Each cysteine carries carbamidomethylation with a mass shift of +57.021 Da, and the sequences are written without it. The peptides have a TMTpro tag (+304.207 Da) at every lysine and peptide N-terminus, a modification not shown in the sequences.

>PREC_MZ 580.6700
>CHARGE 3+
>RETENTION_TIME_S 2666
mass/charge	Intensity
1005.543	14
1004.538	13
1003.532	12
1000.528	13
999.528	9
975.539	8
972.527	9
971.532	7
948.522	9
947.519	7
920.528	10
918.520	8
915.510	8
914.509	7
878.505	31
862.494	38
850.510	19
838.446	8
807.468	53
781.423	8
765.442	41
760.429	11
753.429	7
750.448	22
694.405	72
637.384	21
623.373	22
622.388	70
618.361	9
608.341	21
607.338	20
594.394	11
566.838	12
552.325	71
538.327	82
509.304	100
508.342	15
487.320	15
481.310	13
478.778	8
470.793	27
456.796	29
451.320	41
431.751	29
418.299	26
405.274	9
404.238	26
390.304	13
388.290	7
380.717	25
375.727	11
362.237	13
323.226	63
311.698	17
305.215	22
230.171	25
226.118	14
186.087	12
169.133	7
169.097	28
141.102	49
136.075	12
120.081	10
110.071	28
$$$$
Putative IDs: {"GFLQGAPAGGEK": "99%"}
PTMs: only the fixed ones | Molecular formula: C66[13C]14H128N16[15N]4O22 | Mass error: +1.1 ppm | Bond coverage: 10 of 11 | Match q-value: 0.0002 | Taxon: Homo sapiens | Order not shown by the fragments: G10-E11
Ion assignments: 120.08 [F immonium], 141.10 [internal-AP-28], 169.10 [internal-AP], 186.09 [internal-QG], 226.12 [internal-GAP], 305.22 [tag ion], 362.24 [b1], 431.75 [y6^2], 451.32 [y1], 481.31 [a2], 509.30 [b2], 594.39 [a3], 622.39 [b3], 637.38 [y3], 694.41 [y4], 750.45 [b4], 765.44 [y5], 807.47 [b5], 850.51 [a6], 862.49 [y6], 878.51 [b6]

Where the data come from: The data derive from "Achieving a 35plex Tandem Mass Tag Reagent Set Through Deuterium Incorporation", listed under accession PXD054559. The sample was prepared from Homo sapiens. Cell lysis in 8 M urea/EPPS, reduction (TCEP), alkylation (iodoacetamide), chloroform-methanol precipitation, Lys-C/trypsin digestion, TMTpro/TMTproD labelling with bridge channel, pooling, Sep-Pak desalting; Orbitrap Exploris 480 / Eclipse LC-MS/MS. Sample details: material: cells. Digested with trypsin. MS2 fragmentation method: HCD.